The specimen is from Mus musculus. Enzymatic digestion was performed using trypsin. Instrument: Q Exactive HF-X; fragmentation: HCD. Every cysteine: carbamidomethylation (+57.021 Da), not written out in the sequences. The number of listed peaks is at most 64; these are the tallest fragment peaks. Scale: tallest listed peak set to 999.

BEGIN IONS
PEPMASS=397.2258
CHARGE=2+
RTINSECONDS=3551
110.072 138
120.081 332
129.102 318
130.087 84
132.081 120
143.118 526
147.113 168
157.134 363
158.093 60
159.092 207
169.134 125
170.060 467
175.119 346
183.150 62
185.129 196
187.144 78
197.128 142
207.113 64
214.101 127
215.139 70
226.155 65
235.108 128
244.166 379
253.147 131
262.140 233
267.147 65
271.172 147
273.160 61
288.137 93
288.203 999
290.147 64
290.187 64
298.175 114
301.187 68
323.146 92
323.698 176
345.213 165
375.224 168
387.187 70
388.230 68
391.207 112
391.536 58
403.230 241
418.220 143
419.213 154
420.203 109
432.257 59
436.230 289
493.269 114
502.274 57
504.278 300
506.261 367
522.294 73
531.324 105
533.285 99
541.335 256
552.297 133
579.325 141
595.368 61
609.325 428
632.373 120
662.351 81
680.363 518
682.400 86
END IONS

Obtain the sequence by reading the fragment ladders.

The neutral mass calculated from the precursor m/z 397.2258 and charge 2+ is 792.437 Da.

The y-ion series, read from the C-terminus, with a start of 19.018 (water plus a proton):
y1 147.113: +128.095 = K
y2 262.140: +115.027 = D
y3 375.224: +113.084 = L/I
y4 522.294: +147.070 = F
y5 609.325: +87.031 = S
y6 680.363: +71.038 = A
Interval from the last y ion to the full peptide (MH+): 113.08 = L/I

IASFLDK, calculated mass 792.438 Da, is the peptide that was matched. Note that the steps do not separate L from I.

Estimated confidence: 99%
Marked peaks:
  120.081 imm. F
  129.102 y1-H2O
  130.087 y1-NH3
  147.113 y1
  157.134 a2
  185.129 b2
  244.166 a3
  262.140 y2
  375.224 y3
  504.278 y4-H2O
  522.294 y4
  609.325 y5
  662.351 y6-H2O
  680.363 y6
Likely co-fragmented peptide: QHGIPIPVTPK, charge 3, m/z 396.24; its peaks: b3 323.146, y3 345.213, b4 436.230, b5 533.285, y5 541.335